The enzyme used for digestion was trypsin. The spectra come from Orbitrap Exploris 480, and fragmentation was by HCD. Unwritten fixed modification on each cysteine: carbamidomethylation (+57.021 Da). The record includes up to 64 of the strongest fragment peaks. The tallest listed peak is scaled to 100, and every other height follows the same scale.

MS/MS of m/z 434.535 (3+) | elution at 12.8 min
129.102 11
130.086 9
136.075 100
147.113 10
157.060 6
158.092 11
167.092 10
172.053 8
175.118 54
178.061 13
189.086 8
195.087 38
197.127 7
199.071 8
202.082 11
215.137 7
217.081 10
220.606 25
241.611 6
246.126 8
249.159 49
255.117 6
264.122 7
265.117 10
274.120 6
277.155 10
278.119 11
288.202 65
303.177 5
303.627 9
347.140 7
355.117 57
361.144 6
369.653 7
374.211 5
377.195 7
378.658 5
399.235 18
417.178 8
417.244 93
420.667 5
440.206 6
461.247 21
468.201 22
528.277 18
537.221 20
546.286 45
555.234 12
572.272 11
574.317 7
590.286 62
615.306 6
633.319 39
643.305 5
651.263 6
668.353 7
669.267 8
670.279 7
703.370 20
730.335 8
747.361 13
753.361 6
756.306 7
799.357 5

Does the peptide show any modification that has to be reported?
Nope.

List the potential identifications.
GHCLSNSEEIR - 99%

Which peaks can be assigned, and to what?
y1-17 158.092; a2 167.092; y1 175.118; b3^2 178.061; internal SE-28 189.086; b2 195.087; internal SE-18 199.071; internal SN 202.082; internal SE 217.081; internal CL-28 246.126; internal CL 274.120; b5^2 278.119; y2 288.202; b3 355.117; b7-18^2 369.653; b7^2 378.658; y3-18 399.235; y3 417.244; a4 440.206; b4 468.201; y4-18 528.277; b5-18 537.221; y4 546.286; b5 555.234; y5-18 615.306; y5 633.319; b6-18 651.263; y6-17 730.335; y6 747.361; b7 756.306

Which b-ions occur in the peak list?
b2, b3, b4, b5 and b7.

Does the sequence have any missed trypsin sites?
The peptide contains none.

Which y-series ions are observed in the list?
y1, y2, y3, y4, y5 and y6.

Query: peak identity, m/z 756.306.
Ion b7 is the peak at m/z 756.306: the first 7 residues (GHCLSNS), charge 1+.